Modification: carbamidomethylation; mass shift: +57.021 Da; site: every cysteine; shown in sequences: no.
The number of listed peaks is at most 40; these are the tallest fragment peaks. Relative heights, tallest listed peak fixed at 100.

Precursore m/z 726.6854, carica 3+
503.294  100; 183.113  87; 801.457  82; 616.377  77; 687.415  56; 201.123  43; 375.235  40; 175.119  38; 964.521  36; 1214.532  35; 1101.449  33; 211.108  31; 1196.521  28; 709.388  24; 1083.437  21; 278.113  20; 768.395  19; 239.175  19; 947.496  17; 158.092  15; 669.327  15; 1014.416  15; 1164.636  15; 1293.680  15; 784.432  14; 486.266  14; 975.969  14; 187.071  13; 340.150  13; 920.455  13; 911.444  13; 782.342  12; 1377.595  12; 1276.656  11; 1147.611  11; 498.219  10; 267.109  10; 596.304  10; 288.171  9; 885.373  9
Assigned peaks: {"y1-NH3": 158.092, "y1": 175.119, "internal EG": 187.071, "a2": 201.123, "b2-H2O": 211.108, "internal HE": 267.109, "internal YN": 278.113, "b3-H2O": 340.150, "y3": 375.235, "y4-NH3": 486.266, "b5-H2O": 498.219, "y4": 503.294, "y5": 616.377, "y6": 687.415, "y7-NH3": 784.432, "y7": 801.457, "b8": 885.373, "y8-NH3": 947.496, "y8": 964.521, "b9": 1014.416, "b10-H2O": 1083.437, "b10": 1101.449, "y10-NH3": 1147.611, "y10": 1164.636, "b11-H2O": 1196.521, "b11": 1214.532, "y11-NH3": 1276.656, "y11": 1293.680, "b12": 1377.595}
Leading candidate: EVEGTS(-h2o)YHESLYNALQSLR
Confidence: 40%
Alternatives: EVEGT(-h2o)SYHESLYNALQSLR (20%); EVE(-h2o)GTSYHESLYNALQSLR (10%); E(-h2o)VEGTSYHESLYNALQSLR (10%); something unlisted (20%)
Localization is not certain.
Species: Homo sapiens

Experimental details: The sample originates from Homo sapiens. The sample: material: purified recombinant MRN complex with ATM and DNA; strain: Expi293F (expression host); treatment: BS3 crosslinking with 80 bp dsDNA, ATP and ATM; extract: in-gel trypsin digest. Peptides were produced with trypsin as the protease. Acquisition instrument: Orbitrap Exploris 480. The software merged each recognised isotope cluster into one peak at charge 1.